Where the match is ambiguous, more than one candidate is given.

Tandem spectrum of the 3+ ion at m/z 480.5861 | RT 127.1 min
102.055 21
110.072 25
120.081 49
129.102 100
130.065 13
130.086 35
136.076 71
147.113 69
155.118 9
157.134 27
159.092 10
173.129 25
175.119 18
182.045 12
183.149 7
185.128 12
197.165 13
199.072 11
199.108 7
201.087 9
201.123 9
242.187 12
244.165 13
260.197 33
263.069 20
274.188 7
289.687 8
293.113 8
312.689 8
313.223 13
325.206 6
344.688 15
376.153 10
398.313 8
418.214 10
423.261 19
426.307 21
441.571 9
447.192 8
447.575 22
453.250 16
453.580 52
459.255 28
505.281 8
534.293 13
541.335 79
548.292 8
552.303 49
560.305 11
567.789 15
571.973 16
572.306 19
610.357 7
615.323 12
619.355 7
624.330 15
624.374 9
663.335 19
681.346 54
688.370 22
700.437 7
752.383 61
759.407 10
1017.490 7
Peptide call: KLAIDM[+15.9949]AEEYLK
P(correct): 99%
Molecular formula: C64H106N14O21S; Precursor neutral mass: 1438.736 Da; Order taken from the database: K1-L2
What each peak is:
102.055 21 imm. E
110.072 25 unassigned
120.081 49 unassigned
129.102 100 y1-H2O
130.065 13 unassigned
130.086 35 y1-NH3
136.076 71 imm. Y
147.113 69 y1
155.118 9 unassigned
157.134 27 int(LA-CO)
159.092 10 unassigned
173.129 25 unassigned
175.119 18 unassigned
182.045 12 unassigned
183.149 7 unassigned
185.128 12 int(LA)
197.165 13 unassigned
199.072 11 unassigned
199.108 7 unassigned
201.087 9 int(AE)
201.123 9 unassigned
242.187 12 b2
244.165 13 unassigned
260.197 33 y2
263.069 20 int(DM[+15.9949])
274.188 7 unassigned
289.687 8 unassigned
293.113 8 int(EY)
312.689 8 unassigned
313.223 13 b3
325.206 6 unassigned
344.688 15 b6++
376.153 10 int(IDM[+15.9949])
398.313 8 a4
418.214 10 unassigned
423.261 19 y3
426.307 21 b4
441.571 9 unassigned
447.192 8 int(AIDM[+15.9949])
447.575 22 unassigned
453.250 16 unassigned
453.580 52 unassigned
459.255 28 prec-CH4SO+++
505.281 8 unassigned
534.293 13 y4-H2O
541.335 79 b5
548.292 8 unassigned
552.303 49 y4
560.305 11 unassigned
567.789 15 unassigned
571.973 16 unassigned
572.306 19 unassigned
610.357 7 unassigned
615.323 12 unassigned
619.355 7 unassigned
624.330 15 unassigned
624.374 9 b6-CH4SO
663.335 19 y5-H2O
681.346 54 y5
688.370 22 b6
700.437 7 unassigned
752.383 61 y6
759.407 10 b7
1017.490 7 b9

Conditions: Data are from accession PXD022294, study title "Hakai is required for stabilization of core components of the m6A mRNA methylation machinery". The sample comes from Drosophila melanogaster. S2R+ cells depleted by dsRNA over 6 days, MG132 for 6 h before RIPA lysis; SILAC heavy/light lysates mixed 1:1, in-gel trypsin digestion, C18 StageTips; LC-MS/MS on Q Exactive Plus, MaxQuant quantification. The enzyme used for digestion was trypsin. MS/MS on Q Exactive Plus, fragmentation by HCD.